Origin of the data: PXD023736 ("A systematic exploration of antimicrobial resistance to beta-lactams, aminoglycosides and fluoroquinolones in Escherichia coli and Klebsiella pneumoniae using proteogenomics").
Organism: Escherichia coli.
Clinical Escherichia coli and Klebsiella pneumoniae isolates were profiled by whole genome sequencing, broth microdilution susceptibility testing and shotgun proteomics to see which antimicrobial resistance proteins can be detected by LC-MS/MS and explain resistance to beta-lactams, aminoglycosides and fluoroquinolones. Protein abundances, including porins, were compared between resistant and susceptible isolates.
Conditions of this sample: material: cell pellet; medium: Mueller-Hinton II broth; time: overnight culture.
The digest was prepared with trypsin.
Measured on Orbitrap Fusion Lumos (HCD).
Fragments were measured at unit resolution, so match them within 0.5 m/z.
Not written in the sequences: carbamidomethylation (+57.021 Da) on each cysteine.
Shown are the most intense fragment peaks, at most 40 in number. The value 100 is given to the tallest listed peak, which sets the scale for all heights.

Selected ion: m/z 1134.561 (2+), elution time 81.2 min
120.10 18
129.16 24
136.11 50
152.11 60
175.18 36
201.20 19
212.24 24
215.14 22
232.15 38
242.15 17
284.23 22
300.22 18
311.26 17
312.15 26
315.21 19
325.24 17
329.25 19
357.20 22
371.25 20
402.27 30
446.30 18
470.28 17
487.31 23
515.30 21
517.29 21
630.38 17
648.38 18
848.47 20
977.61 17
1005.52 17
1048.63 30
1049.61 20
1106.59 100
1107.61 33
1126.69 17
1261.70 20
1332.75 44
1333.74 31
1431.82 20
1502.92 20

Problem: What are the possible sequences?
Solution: ACATSFQAVANVAESLMAGTIR [0.99]

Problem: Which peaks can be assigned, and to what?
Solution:
m/z 120.10: imm F
m/z 175.18: y1
m/z 215.14: b2-NH3
m/z 232.15: b2
m/z 371.25: y3-H2O
m/z 446.30: y4
m/z 517.29: y5
m/z 630.38: y6-H2O
m/z 648.38: y6
m/z 848.47: y8
m/z 977.61: y9
m/z 1048.63: y10
m/z 1049.61: y10 13C
m/z 1261.70: y12
m/z 1332.75: y13
m/z 1333.74: y13 13C
m/z 1431.82: y14
m/z 1502.92: y15

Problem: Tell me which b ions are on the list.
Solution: b2.

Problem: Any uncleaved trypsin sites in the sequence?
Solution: Missed sites: 0.